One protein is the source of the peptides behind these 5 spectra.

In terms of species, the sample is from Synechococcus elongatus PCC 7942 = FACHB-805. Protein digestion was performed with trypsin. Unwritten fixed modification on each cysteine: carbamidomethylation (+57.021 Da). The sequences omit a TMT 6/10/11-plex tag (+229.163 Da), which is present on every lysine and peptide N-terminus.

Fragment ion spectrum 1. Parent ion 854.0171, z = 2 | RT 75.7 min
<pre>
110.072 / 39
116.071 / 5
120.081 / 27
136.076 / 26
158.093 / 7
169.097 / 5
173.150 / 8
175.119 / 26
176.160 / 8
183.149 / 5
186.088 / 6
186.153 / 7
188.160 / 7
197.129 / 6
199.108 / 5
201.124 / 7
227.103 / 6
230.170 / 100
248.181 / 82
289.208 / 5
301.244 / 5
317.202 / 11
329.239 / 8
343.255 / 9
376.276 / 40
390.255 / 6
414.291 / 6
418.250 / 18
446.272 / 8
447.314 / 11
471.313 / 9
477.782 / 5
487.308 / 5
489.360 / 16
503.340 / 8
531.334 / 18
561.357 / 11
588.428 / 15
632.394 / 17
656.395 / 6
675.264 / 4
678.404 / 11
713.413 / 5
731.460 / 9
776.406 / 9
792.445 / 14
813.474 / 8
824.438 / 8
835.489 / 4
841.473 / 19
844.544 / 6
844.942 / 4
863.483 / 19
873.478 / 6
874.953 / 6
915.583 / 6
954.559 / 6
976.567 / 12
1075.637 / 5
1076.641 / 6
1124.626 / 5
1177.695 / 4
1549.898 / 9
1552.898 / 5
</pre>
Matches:
* STLFNALVANAK: 99%
Matched peaks: 230.170 (intact tag), 376.276 (y1+), 120.081 (imm F), 863.483 (b6+), 531.334 (b3+), 418.250 (b2+), 632.394 (y4+), 792.445 (b5+), 976.567 (b7+), 447.314 (y2+), 317.202 (b1+), 561.357 (y3+), 678.404 (b4+), 731.460 (y5+), 503.340 (a3+), 844.544 (y6+), 1076.641 (b8+ M+1), 390.255 (a2+), 915.583 (y7+), 289.208 (a1+), 1075.637 (b8+), 835.489 (a6+)

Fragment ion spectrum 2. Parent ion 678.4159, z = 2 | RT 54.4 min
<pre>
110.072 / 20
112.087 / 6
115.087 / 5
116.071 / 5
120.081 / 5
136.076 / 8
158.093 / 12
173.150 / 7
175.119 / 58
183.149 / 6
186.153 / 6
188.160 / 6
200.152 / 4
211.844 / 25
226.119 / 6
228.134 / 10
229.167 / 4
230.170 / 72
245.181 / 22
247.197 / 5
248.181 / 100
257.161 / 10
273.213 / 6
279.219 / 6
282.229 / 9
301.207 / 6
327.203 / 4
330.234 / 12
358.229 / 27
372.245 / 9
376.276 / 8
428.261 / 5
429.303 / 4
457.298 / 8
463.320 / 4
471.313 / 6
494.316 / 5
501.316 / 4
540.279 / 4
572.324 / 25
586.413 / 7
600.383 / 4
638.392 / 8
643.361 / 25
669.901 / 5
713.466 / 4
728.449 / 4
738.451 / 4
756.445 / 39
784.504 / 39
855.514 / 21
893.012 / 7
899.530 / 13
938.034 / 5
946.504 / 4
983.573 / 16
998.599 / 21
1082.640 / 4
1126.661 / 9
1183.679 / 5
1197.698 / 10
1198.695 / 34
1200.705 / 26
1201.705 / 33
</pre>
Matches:
* QVDAIVQVVR: 99%
Matched peaks: 230.170 (intact tag), 175.119 (y1+), 756.445 (b5+), 784.504 (y7+), 358.229 (b1+), 572.324 (b3+), 643.361 (b4+), 855.514 (b6+), 998.599 (y9+), 983.573 (b7+), 899.530 (y8+), 158.093 (y1-NH3+), 330.234 (a1+), 257.161 (y2-NH3+), 457.298 (b2+), 112.087 (imm R-NH3), 669.901 (p-NH3++), 713.466 (y6+), 1082.640 (b8+), 429.303 (a2+), 600.383 (y5+), 728.449 (a5+), 327.203 (internal VQV), 501.316 (y4+)

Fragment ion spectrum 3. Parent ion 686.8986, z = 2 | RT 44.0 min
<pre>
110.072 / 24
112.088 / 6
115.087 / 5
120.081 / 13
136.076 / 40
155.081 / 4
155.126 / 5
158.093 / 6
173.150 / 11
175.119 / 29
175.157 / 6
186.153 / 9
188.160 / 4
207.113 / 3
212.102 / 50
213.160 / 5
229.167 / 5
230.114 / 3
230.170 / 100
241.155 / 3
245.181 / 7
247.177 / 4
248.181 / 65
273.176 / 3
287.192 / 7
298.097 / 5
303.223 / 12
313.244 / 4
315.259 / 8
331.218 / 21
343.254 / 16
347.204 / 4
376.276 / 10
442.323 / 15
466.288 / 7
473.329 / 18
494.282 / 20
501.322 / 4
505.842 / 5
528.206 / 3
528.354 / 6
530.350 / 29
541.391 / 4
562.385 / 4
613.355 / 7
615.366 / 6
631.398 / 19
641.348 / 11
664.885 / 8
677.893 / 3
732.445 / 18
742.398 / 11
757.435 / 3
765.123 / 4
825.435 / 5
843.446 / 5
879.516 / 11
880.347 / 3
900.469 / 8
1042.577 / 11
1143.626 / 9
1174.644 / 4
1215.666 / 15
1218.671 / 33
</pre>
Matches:
* TYFTTGPK: 99%
Matched peaks: 230.170 (intact tag), 136.076 (imm Y), 530.350 (y3+), 331.218 (b1+), 494.282 (b2+), 631.398 (y4+), 473.329 (y2+), 732.445 (y5+), 120.081 (imm F), 303.223 (a1+), 641.348 (b3+), 1042.577 (y7+), 879.516 (y6+), 742.398 (b4+), 376.276 (y1+), 900.469 (b6+), 613.355 (a3+), 466.288 (a2+), 843.446 (b5+), 825.435 (b5-H2O+), 677.893 (p-H2O++)

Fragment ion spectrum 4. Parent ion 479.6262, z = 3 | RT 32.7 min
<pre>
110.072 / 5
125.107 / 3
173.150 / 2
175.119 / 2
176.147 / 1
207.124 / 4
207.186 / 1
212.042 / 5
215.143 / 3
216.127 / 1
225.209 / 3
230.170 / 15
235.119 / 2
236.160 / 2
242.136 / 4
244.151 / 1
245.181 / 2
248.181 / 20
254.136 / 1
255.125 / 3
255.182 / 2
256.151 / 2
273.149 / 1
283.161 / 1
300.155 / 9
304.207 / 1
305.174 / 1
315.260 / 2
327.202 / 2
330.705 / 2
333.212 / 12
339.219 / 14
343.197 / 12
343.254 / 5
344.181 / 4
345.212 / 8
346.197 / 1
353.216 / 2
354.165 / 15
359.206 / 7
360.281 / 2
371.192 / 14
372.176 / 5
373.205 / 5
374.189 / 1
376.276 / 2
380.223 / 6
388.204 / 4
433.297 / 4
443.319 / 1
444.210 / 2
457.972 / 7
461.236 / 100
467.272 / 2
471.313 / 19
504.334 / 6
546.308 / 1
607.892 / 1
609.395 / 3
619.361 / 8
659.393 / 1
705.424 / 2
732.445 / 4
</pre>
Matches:
* LQPHLDAGK: 99%
Matched peaks: 471.313 (b2+), 230.170 (intact tag), 619.361 (y4+), 504.334 (y3+), 110.072 (imm H), 343.254 (b1+), 433.297 (y2+), 732.445 (y5+), 376.276 (y1+), 315.260 (a1+), 705.424 (b4+), 467.272 (b6++), 353.216 (b4++), 443.319 (a2+)

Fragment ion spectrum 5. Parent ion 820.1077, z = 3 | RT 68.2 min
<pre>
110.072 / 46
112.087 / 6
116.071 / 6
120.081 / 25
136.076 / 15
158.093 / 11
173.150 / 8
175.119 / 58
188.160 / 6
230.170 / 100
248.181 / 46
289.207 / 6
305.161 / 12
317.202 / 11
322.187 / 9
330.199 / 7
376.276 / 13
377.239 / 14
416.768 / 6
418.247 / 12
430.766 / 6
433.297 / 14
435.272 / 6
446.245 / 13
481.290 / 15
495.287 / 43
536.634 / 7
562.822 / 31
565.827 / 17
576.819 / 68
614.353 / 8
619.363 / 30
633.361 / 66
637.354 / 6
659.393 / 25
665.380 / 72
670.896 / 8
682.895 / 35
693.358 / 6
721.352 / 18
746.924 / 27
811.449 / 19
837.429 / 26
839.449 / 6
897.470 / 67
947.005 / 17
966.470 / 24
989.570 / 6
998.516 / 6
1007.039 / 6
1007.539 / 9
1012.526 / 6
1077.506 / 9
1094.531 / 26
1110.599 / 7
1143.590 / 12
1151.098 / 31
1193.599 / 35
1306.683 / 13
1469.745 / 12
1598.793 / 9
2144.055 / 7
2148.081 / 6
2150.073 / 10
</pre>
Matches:
* SEGKEYIVQEGDVMLFR: 99%
Matched peaks: 230.170 (intact tag), 665.380 (y5+), 576.819 (b6++), 897.470 (b12++), 633.361 (b7++), 175.119 (y1+), 495.287 (b5++), 682.895 (b8++), 1193.599 (y10+), 746.924 (b9++), 1094.531 (y9+), 837.429 (y7+), 120.081 (imm F), 966.470 (y8+), 811.449 (b10++), 947.005 (b13++), 136.076 (imm Y), 446.245 (b2+), 1306.683 (y11+), 305.161 (y2-NH3+), 418.247 (a2+), 1469.745 (y12+), 317.202 (b1+), 158.093 (y1-NH3+), 322.187 (y2+), 1598.793 (y13+), 1077.506 (y9-NH3+), 1007.539 (y15++ M+1), 289.207 (a1+), 1007.039 (y15++), 435.272 (y3+), 989.570 (b5+), 430.766 (b4++), 1012.526 (b14++), 112.087 (imm R-NH3), 998.516 (y15-NH3++)

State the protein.
Ribosome-binding ATPase YchF (ychF, Q31QT3).

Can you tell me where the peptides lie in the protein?
STLFNALVANAK (15-26), QVDAIVQVVR (96-105), LQPHLDAGK (167-175), TYFTTGPK (281-288), SEGKEYIVQEGDVMLFR (344-360).

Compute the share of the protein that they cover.
Together they cover 56 out of 363 residues (15%).